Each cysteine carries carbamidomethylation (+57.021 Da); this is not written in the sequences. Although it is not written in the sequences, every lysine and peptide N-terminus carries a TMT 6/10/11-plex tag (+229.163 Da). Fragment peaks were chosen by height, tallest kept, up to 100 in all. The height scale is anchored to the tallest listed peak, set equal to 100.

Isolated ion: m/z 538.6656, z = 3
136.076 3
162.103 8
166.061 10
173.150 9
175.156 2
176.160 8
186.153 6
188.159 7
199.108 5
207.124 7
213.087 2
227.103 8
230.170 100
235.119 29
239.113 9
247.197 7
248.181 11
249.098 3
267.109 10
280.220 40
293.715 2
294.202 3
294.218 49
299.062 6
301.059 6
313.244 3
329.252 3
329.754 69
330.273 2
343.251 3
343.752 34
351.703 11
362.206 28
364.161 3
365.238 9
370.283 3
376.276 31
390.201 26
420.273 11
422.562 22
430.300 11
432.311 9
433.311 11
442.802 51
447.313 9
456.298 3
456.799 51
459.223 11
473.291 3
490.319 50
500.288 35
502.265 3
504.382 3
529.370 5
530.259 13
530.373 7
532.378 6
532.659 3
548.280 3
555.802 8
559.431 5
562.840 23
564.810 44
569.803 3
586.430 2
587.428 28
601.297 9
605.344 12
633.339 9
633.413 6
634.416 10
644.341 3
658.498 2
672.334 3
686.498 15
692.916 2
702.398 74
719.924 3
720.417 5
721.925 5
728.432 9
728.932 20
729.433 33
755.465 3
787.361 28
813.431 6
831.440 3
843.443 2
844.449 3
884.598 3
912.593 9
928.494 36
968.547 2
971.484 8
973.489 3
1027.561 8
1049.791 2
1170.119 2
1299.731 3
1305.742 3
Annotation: 376.276 = y1, 490.319 = y2, 605.344 = y3, 702.398 = y4, 351.703 = y4++, 831.440 = y5, 928.494 = y6, 1027.561 = y7, 587.428 = b1, 294.218 = b1++, 686.498 = b2, 343.752 = b2++, 912.593 = b4, 456.799 = b4++, 562.840 = b6++, 473.291 = y2-NH3, 813.431 = y5-H2O, 559.431 = a1, 658.498 = a2, 884.598 = a4, 532.659 = precursor-H2O+++, 230.170 = intact tag
Proposed peptide: KVPEPDNK
Probability: 99%
Formula: C64[13C]12H127N14[15N]3O20; Calculated mass: 1612.9757 Da; Mass error: -0.4 ppm; Intensity explained: 41%; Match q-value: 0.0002; Source protein: DNA topoisomerase 1 (TOP1, P11387); Protein positions: 184-191; Taxon: Homo sapiens; Measured neutral mass: 1612.975 Da; Order not fixed by the main ion series: none

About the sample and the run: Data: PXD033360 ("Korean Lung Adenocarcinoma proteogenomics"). The origin of the sample is Homo sapiens. Conditions of this sample: material: lung tissue; clinical group: never-smoker lung adenocarcinoma without EGFR or ALK alteration; extract: tryptic peptides, high-pH reversed-phase fraction, global proteome; fraction: 24. Digestion of the proteins employed trypsin. Instrument used: Q Exactive. Fragmentation used: HCD.